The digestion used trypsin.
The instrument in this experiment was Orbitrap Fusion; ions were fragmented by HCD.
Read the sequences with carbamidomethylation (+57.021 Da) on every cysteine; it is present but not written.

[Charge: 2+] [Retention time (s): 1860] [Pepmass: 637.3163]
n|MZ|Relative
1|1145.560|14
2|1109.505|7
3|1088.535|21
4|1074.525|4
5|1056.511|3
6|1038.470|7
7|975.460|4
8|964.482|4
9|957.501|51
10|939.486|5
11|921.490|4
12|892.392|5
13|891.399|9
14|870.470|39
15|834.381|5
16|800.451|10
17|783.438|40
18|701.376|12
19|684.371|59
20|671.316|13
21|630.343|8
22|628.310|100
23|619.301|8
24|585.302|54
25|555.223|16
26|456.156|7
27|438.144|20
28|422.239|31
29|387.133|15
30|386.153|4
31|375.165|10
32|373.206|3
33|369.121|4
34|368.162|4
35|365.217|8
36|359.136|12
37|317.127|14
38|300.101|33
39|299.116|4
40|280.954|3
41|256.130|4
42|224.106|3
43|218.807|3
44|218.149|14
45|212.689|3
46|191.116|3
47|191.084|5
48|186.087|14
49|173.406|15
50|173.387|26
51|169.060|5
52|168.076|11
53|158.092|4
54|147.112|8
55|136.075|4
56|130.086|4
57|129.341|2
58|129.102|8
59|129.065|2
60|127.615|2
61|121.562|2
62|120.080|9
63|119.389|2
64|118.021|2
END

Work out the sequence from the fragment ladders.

Neutral precursor mass: 1272.618 Da, from m/z 637.3163 at charge 2+.

The y ions, taken from the C-terminus, build up from water plus a proton (19.018):
y1 147.112: +128.094 = K
y2 218.149: +71.037 = A
y3 365.217: +147.068 = F
y4 422.239: +57.022 = G
y5 585.302: +163.063 = Y
y6 684.371: +99.069 = V
y7 783.438: +99.067 = V
y8 870.470: +87.032 = S
y9 957.501: +87.031 = S
y10 1088.535: +131.034 = M
y11 1145.560: +57.025 = G
Beyond the last y ion, up to the whole peptide (MH+): 128.07 = Q

b-ion ladder, read starting at the N-terminus, from a single proton (1.007):
b2 186.087: +185.080 = a gap, perhaps A + N, or G + Q
b3 317.127: +131.040 = M

Spectrum assigned to QGMSSVVYGFAK (calc. 1272.617 Da).

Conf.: 99%
Peak identities: 147.112: y1; 218.149: y2; 365.217: y3; 422.239: y4; 585.302: y5; 684.371: y6; 783.438: y7; 870.470: y8; 957.501: y9; 1088.535: y10; 1145.560: y11; 186.087: b2; 317.127: b3; 129.102: y1-H2O; 130.086: y1-NH3; 939.486: y9-H2O; 168.076: b2-H2O; 169.060: b2-NH3; 299.116: b3-H2O; 300.101: b3-NH3; 387.133: b4-NH3; 671.316: b7-H2O; 834.381: b8-H2O; 891.399: b9-H2O; 892.392: b9-NH3; 1038.470: b10-H2O; 1109.505: b11-H2O; 158.092: a2; 628.310: parent-H2O++; 368.162: internal YGF; 373.206: internal SSVV; 120.080: F immonium; 136.075: Y immonium